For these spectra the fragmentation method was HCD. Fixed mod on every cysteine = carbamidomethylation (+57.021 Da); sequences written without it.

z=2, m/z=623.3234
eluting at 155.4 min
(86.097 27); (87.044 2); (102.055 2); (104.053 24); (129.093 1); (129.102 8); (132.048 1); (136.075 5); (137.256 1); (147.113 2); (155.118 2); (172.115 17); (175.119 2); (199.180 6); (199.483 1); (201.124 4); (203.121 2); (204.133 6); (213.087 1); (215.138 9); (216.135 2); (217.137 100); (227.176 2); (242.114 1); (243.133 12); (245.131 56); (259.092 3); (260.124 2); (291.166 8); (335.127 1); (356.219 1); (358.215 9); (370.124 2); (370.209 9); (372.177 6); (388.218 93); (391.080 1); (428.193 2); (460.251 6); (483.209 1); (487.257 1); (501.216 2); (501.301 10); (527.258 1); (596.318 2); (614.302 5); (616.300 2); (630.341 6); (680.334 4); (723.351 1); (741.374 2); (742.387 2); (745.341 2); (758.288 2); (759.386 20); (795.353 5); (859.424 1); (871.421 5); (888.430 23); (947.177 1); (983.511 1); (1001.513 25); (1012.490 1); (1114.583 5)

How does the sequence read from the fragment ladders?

Taking the precursor at m/z 623.3234 with its charge of 2+, we get a neutral mass of 1244.632 Da.

y series, read from the C-terminus, beginning at water plus a proton (19.018):
y1 147.113: +128.095 = K
y2 204.133: +57.020 = G
y3 291.166: +87.033 = S
y4 388.218: +97.052 = P
y5 501.301: +113.083 = L/I
y6 630.341: +129.040 = E
y7 759.386: +129.045 = E
y8 888.430: +129.044 = E
y9 1001.513: +113.083 = L/I
Interval from the last y ion to the full peptide (MH+): 244.13 = a gap that could be F + P, or L/I + M

Stepping through the b ions from the N-terminus, beginning from a proton (1.007):
b2 245.131: +244.124 = a gap that could be F + P, or L/I + M
b3 358.215: +113.084 = L/I
b4 487.257: +129.042 = E
b5 616.300: +129.043 = E
b6 745.341: +129.041 = E

So far the sequence reads {244.124}LEEELPSGK, with masses in place of the unread parts. Mass does not tell L from I, so L stands for either.

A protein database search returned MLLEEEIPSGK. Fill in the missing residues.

Gap 244.124 -> ML (244.125)
The peptide's calculated mass is 1244.632 Da.

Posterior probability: 99%
Ions assigned:
217.137,a2
388.218,y4
245.131,b2
86.097,L/I immonium
1001.513,y9
104.053,M immonium
888.430,y8
759.386,y7
243.133,internal LE
501.301,y5
215.138,internal LE-CO
358.215,b3
370.209,y4-H2O
129.102,y1-H2O
291.166,y3
199.180,internal LL-CO
630.341,y6
204.133,y2
372.177,internal LEE
259.092,internal EE
147.113,y1
501.216,internal LEEE
102.055,E immonium
227.176,internal LL
616.300,b5
741.374,y7-H2O
745.341,b6
487.257,b4
356.219,internal LLE
242.114,internal PSG